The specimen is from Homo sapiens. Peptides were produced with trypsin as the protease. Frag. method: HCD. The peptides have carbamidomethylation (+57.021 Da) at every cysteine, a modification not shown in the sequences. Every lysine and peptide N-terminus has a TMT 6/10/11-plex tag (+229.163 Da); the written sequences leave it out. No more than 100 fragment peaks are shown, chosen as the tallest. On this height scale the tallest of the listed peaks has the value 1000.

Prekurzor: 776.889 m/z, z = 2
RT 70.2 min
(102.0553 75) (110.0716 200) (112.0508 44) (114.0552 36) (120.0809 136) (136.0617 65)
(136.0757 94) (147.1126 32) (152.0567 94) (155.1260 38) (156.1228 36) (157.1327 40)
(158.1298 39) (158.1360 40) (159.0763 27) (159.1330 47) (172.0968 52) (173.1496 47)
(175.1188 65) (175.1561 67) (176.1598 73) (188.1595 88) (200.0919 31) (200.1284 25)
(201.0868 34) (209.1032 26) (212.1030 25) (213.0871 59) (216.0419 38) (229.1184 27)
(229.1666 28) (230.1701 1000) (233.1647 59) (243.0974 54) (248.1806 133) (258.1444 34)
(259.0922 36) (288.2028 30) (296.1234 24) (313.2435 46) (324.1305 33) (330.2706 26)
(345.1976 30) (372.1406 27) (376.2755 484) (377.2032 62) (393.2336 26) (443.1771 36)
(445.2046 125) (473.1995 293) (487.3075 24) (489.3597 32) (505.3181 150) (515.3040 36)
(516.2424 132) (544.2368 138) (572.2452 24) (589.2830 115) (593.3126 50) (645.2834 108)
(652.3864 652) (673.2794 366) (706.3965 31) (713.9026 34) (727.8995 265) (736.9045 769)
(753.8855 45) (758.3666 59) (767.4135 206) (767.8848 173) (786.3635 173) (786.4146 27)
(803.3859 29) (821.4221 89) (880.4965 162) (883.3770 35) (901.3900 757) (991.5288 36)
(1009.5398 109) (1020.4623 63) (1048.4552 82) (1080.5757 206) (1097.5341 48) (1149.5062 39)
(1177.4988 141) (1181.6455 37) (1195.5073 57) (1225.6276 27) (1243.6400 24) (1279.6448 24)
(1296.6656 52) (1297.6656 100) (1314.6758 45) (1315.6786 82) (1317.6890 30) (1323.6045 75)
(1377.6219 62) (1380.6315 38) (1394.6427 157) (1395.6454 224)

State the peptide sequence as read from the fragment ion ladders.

Precursor m/z 776.889 at 2+ works out to 1551.763 Da neutral mass.

The y series is read from the C-terminus and starts from water plus a proton (19.018):
y1 376.2755: +357.2577 = K(+229.16)
y2 505.3181: +129.0426 = E
y3 652.3864: +147.0683 = F
y4 767.4135: +115.0271 = D
y5 880.4965: +113.0830 = L/I
y6 1009.5398: +129.0433 = E
y7 1080.5757: +71.0359 = A
MH+ - last y ion: 472.20 = Y(+79.97) with the terminal +229.16

With a proton (1.007) as the starting point, the b ladder from the N-terminus reads:
b1 473.1995: +472.1922 = Y(+79.97) with the terminal +229.16
b2 544.2368: +71.0373 = A
b3 673.2794: +129.0426 = E
b4 786.3635: +113.0841 = L/I
b5 901.3900: +115.0265 = D
b6 1048.4552: +147.0652 = F
b7 1177.4988: +129.0436 = E
Delta (MH+ - H2O - last b): 357.26 = K(+229.16)

Answer: the peptide is Y(+79.97)AELDFEK, with calculated mass 1551.763 Da. The steps do not tell L from I, so the letters chosen there are not shown by the ladders.

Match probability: 0.99
Peak identities: 376.2755 (y1) | 505.3181 (y2) | 652.3864 (y3) | 767.4135 (y4) | 880.4965 (y5) | 1009.5398 (y6) | 1080.5757 (y7) | 473.1995 (b1) | 544.2368 (b2) | 673.2794 (b3) | 786.3635 (b4) | 901.3900 (b5) | 1048.4552 (b6) | 1177.4988 (b7) | 487.3075 (y2-H2O) | 991.5288 (y6-H2O) | 883.3770 (b5-H2O) | 445.2046 (a1) | 516.2424 (a2) | 645.2834 (a3) | 758.3666 (a4) | 1020.4623 (a6) | 1149.5062 (a7) | 727.8995 (prec-H3PO4(2+)) | 767.8848 (prec-H2O(2+)) | 201.0868 (internal-AE) | 229.1184 (internal-LD) | 102.0553 (E immonium) | 120.0809 (F immonium) | 136.0757 (Y immonium) | 216.0419 (Y(ph) immonium) | 230.1701 (cleaved tag)